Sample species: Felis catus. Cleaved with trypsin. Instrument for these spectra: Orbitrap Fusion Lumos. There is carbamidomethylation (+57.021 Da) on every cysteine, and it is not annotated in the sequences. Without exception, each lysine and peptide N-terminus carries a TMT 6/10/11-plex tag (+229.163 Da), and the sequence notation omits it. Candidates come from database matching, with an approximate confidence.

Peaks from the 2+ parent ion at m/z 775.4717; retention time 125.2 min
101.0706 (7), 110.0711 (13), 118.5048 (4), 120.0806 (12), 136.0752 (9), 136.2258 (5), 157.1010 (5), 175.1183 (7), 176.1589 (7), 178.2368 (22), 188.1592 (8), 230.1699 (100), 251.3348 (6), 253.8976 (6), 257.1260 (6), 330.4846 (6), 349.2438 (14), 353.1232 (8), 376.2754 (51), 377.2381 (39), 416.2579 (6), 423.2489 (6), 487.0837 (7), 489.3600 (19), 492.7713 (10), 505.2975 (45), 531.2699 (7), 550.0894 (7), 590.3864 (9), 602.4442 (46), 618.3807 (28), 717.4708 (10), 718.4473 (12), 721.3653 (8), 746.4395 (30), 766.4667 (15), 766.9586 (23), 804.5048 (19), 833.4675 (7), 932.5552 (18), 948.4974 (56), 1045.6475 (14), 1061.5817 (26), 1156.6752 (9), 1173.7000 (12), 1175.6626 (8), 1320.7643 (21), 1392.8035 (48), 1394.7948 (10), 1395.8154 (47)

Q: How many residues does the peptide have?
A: Residues: 9.

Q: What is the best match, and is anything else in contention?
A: FQLQSDLLK, probability 99%

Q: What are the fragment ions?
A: 101.0706 = imm. Q | 120.0806 = imm. F | 230.1699 = tag ion | 349.2438 = a1 | 376.2754 = y1 | 377.2381 = b1 | 489.3600 = y2 | 505.2975 = b2 | 590.3864 = a3 | 602.4442 = y3 | 618.3807 = b3 | 717.4708 = y4 | 718.4473 = a4 | 746.4395 = b4 | 766.4667 = precursor-H2O++ | 766.9586 = precursor-NH3++ | 804.5048 = y5 | 833.4675 = b5 | 932.5552 = y6 | 948.4974 = b6 | 1045.6475 = y7 | 1061.5817 = b7 | 1173.7000 = y8

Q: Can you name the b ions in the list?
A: b1, b2, b3, b4, b5, b6 and b7.

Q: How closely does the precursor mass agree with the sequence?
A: Theoretical m/z = 775.4713, thus error = +0.5 ppm.

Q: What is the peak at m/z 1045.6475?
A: The peak at m/z 1045.6475 belongs to y7, i.e. the last 7 residues (LQSDLLK), charge 1+.

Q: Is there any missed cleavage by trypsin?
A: Count: 0.